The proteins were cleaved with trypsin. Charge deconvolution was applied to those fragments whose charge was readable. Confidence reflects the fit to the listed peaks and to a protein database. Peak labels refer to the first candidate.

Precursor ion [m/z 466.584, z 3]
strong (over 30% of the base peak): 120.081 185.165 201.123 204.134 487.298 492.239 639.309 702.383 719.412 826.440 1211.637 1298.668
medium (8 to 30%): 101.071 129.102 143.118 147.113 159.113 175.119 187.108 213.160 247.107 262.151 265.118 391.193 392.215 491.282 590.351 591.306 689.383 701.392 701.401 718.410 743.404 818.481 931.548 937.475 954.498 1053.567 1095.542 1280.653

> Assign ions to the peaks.
y1 +K 147.113
y2 +G 204.134
y7 689.383
y8 +H 826.440
y9 +Q 954.498
y10 +V 1053.567
y12 +GT 1211.637
y13 +S 1298.668
b2 +VS 187.108
b11 1095.542
y1-H2O 129.102
y9-NH3 937.475
y13-H2O 1280.653
a2 159.113
immonium Q 101.071

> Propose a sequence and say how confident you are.
VSGTVQHGESLVGK - near certain, 99%